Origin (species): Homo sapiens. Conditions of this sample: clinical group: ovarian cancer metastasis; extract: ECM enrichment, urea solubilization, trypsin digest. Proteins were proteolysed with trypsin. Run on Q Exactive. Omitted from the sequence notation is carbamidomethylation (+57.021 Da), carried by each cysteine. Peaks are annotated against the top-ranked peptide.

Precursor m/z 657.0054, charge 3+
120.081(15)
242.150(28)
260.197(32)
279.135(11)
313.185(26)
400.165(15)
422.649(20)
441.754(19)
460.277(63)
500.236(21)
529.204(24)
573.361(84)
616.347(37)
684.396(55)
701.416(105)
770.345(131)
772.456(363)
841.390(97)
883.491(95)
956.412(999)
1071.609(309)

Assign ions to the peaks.
260.197: y2, 460.277: y4, 573.361: y5, 701.416: y6, 772.456: y7, 400.165: b3, 529.204: b4, 770.345: b6, 841.390: b7, 956.412: b8, 684.396: y6-NH3, 883.491: y8-NH3, 441.754: y8-H2O 2+, 242.150: internal QI, 313.185: internal QIA, 120.081: imm F

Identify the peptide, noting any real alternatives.
* DFHEQIADLQAQIAELK 99%

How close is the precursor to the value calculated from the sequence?
A theoretical m/z of 657.0057 puts the error at -0.4 ppm.

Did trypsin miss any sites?
Missed sites: 0.

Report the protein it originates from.
Myosin-11 (MYH11, P35749), residues 1066 to 1082.

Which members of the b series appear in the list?
b3, b4, b6, b7 and b8.